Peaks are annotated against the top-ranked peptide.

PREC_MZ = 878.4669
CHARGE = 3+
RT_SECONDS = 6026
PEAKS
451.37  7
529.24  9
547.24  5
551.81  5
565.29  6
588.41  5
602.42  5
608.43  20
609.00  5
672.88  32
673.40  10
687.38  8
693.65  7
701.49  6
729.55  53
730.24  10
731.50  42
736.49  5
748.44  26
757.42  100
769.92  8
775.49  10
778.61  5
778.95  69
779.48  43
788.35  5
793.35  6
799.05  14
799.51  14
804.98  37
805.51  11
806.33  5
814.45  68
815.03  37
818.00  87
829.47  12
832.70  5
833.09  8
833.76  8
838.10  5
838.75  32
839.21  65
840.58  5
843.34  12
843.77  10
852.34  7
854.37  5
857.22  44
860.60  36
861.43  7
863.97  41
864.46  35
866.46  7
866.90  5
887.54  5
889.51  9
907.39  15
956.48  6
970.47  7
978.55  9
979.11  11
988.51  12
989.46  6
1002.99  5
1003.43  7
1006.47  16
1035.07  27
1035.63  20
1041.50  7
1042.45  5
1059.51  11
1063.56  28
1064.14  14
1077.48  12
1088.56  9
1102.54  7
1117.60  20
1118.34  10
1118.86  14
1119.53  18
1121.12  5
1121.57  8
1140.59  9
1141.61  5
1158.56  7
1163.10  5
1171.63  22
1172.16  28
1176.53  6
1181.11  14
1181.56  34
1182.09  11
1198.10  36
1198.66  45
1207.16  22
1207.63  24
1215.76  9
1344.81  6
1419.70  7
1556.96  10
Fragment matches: {"b12^2": 778.95, "b13^2": 814.45, "b11^2": 729.55, "b4": 731.50, "b14^2": 863.97, "b21-H2O^2": 1198.10, "b18^2": 1063.56, "b17^2": 1035.07, "b21^2": 1207.63, "b20^2": 1171.63, "y10": 1006.47, "y9": 907.39, "y11": 1077.48, "y10-H2O": 988.51, "b13-H2O^2": 805.51, "b12": 1556.96, "b16^2": 978.55, "b9": 1215.76, "b8": 1102.54, "y12": 1176.53, "b10": 1344.81, "y8": 793.35, "y6": 565.29, "y6-H2O": 547.24, "b3": 602.42}
Possible peptides:
  (tmtpro)-ALLEQGADIEIVAVNDLGDTATT: probable
Theoretical neutral mass: 2632.3768 Da; Error: +0.8 ppm; Bonds covered: 15 of 22; Measured neutral mass: 2632.379 Da; Residues the ladder does not order: A1-L3, Q5-D8, D19-T20

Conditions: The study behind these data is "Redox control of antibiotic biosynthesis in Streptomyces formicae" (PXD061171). The sample material stems from Streptomyces formicae. Recorded for this sample: material: whole-cell biomass; medium: SFM agar; time: 5 days growth. Protein digestion was performed with trypsin. Acquisition details: instrument Orbitrap Eclipse, fragmentation CID. Fragments were measured at unit resolution, so match them within 0.5 m/z.